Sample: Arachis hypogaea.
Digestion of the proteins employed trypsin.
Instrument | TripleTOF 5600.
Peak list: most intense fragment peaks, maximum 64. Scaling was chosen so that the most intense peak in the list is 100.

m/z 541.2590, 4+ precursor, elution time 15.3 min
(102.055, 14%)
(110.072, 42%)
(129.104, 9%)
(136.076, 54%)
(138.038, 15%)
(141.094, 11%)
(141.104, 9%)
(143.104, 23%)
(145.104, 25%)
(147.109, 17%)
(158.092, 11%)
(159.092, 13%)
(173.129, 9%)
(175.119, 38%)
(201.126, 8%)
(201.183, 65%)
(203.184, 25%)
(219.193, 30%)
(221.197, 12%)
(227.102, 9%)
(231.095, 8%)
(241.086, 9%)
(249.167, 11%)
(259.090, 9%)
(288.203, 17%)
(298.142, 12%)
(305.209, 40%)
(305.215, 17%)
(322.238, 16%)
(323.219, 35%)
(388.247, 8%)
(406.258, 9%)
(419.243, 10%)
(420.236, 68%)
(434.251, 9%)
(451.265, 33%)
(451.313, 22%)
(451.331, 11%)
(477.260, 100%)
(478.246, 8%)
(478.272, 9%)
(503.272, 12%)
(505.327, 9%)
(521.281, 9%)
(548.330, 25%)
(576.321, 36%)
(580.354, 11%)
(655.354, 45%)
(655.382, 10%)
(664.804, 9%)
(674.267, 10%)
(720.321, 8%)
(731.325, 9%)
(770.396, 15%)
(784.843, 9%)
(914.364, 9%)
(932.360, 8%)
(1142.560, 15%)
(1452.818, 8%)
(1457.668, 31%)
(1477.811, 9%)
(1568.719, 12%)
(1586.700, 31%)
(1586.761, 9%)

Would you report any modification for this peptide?
Yes, report an iTRAQ 8-plex tag on the N-terminus.

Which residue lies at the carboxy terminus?
Arginine, R.

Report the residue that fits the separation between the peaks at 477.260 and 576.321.
Subtraction gives 99.061, which matches the residue mass of valine (V) (99.068).

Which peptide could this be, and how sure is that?
* [iTRAQ8plex]-DGVEEADRSEDGFYIR - firm

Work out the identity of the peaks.
immonium E at 102.06; immonium Y at 136.08; y1-NH3 at 158.09; y1 at 175.12; internal-EE-CO at 231.10; internal-EE at 259.09; y2 at 288.20; b1 at 420.24; y3 at 451.27; b2 at 477.26; a3 at 548.33; b3 at 576.32; y5 at 655.35; y11++ at 664.80; y12-H2O++ at 720.32; y6 at 770.40; y13-H2O++ at 784.84; y9 at 1142.56; y12 at 1457.67; y13-H2O at 1568.72; y13 at 1586.70

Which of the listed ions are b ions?
b1, b2 and b3.